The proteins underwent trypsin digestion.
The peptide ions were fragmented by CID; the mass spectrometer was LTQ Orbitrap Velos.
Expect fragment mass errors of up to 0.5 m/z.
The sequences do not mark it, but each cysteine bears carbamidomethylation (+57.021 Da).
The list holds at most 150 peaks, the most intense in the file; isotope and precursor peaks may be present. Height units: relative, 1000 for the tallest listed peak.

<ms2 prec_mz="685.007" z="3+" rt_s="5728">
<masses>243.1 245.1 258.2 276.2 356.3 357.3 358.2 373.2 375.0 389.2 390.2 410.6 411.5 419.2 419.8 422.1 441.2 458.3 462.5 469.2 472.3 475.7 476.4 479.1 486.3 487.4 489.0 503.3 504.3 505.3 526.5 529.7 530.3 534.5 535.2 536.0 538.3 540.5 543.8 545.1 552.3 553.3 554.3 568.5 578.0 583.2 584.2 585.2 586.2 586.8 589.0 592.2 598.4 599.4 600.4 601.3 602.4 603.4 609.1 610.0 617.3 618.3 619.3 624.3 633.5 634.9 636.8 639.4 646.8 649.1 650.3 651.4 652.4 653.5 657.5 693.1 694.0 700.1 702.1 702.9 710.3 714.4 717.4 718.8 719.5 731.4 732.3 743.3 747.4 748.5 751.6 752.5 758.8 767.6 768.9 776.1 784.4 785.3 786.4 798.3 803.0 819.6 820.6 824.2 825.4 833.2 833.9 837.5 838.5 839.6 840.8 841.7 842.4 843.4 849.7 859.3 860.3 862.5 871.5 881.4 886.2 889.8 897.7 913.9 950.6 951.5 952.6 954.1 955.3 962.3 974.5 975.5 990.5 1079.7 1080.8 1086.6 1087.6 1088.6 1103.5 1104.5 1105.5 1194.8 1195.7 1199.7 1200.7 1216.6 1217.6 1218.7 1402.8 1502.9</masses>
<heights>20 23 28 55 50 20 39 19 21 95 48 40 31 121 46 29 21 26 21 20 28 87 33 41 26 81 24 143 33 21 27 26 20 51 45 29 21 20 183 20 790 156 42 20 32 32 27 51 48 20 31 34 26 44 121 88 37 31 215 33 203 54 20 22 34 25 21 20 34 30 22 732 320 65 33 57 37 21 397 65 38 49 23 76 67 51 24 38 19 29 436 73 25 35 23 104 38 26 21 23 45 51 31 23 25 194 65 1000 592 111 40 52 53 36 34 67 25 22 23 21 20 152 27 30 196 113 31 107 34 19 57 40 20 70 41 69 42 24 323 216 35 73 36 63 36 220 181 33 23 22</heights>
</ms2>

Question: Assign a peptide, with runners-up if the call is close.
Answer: LNQFNNQDELWVYLEK
How sure: firm, 99%
Other contenders: none

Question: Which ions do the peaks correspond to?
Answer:
- 837.5: y6
- 552.3: y4
- 651.4: y5
- 838.5: y6 iso1
- 751.6: b12^2
- 702.1: b11^2
- 1103.5: b9
- 652.4: y5 iso1
- 1216.6: b10
- 1104.5: b9 iso1
- 609.1: b10^2
- 617.3: b5
- 950.6: y7
- 833.2: b13^2
- 1217.6: b10 iso1
- 553.3: y4 iso1
- 889.8: b14^2
- 503.3: b4
- 419.2: y6^2
- 951.5: y7 iso1
- 954.1: b15^2
- 776.1: y12^2
- 389.2: y3
- 475.7: y7^2
- 1079.7: y8
- 974.5: b8
- 276.2: y2
- 618.3: b5 iso1
- 842.4: b7-17
- 731.4: b6
- 356.3: b3
- 714.4: b6-17
- 1080.8: y8 iso1
- 975.5: b8 iso1
- 843.4: b7-17 iso1
- 504.3: b4 iso1
- 258.2: y2-18
- 486.3: b4-17
- 732.3: b6 iso1

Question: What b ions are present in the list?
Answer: b3, b4, b5, b6, b8, b9, b10, b11, b12, b13, b14 and b15.

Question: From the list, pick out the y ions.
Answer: y2, y3, y4, y5, y6, y7, y8 and y12.